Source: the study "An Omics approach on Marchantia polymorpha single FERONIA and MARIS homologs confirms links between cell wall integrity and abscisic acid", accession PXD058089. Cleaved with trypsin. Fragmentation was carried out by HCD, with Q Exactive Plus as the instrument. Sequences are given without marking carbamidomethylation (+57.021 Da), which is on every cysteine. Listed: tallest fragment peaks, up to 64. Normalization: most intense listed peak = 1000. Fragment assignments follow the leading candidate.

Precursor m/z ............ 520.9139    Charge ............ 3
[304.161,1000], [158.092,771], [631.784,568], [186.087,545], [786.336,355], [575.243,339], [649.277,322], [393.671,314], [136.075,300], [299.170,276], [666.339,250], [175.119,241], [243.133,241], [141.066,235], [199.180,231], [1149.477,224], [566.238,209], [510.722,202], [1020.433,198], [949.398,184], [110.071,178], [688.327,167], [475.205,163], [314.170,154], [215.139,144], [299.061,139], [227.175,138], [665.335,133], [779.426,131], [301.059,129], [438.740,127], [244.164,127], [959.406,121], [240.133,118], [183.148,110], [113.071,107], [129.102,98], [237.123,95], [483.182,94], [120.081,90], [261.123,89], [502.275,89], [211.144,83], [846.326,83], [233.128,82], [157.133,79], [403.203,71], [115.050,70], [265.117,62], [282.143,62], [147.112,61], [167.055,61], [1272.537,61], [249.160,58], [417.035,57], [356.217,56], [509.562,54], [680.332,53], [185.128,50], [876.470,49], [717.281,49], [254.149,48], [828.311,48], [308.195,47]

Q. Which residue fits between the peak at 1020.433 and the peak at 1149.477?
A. The gap comes to 129.044. The residue that fits is glutamate (E), residue mass 129.043.

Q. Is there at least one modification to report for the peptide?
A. No, nothing to report.

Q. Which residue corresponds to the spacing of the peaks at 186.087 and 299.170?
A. They sit 113.083 apart, and that matches leucine or isoleucine (L/I) (residue mass 113.084).

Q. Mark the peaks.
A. [(110.071, "immonium H"), (136.075, "immonium Y"), (157.133, "internal AI-28"), (158.092, "a2"), (175.119, "y1"), (185.128, "internal AI"), (186.087, "b2"), (199.180, "internal II-28"), (215.139, "internal IE-28"), (227.175, "internal II"), (243.133, "internal IE"), (282.143, "b3-17"), (299.170, "b3"), (304.161, "y2"), (314.170, "internal IEA"), (356.217, "internal IIE"), (393.671, "y6^2+"), (475.205, "y7^2+"), (483.182, "internal HETD"), (510.722, "y8^2+"), (566.238, "y9-18^2+"), (575.243, "y9^2+"), (631.784, "y10^2+"), (649.277, "y5"), (688.327, "y11^2+"), (786.336, "y6"), (949.398, "y7"), (1020.433, "y8"), (1149.477, "y9")]

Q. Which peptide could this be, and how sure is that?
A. NAIIEAYHETDER - 99%